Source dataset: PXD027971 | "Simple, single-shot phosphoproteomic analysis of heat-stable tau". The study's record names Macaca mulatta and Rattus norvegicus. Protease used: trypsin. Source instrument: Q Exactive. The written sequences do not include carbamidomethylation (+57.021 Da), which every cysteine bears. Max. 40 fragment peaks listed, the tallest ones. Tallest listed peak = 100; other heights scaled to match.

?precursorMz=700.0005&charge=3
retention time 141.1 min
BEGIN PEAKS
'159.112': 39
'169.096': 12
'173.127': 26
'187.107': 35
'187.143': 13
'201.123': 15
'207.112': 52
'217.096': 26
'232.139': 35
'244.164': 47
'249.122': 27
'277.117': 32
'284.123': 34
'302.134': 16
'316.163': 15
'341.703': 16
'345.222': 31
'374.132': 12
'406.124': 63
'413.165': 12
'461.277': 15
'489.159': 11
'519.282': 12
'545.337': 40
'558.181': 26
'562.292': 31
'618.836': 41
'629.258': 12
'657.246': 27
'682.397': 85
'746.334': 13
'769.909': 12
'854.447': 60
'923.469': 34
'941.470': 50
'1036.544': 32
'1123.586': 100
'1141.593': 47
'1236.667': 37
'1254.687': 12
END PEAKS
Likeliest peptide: VSFEDSVISLS[Phospho]GDHSIIGR, 60% or VSFEDSVIS[Phospho]LSGDHSIIGR, 35%
Localization is not certain.
Neutral mass: 2096.980 Da
Peak identities for the first candidate: 1123.59 = y11-H3PO4 | 682.40 = y6 | 854.45 = y8 | 618.84 = y12-H3PO4^2 | 545.34 = y5 | 159.11 = a2 | 1236.67 = y12-H3PO4 | 187.11 = b2 | 232.14 = y2 | 923.47 = y9-H3PO4 | 284.12 = int DSV-H2O | 277.12 = int FE | 1036.54 = y10-H3PO4 | 562.29 = y11-H3PO4^2 | 345.22 = y3 | 249.12 = int FE-CO | 173.13 = int IS-CO | 302.13 = int DSV | 341.70 = y6^2 | 201.12 = int IS | 316.16 = b3-H2O | 746.33 = b7-H2O | 169.10 = b2-H2O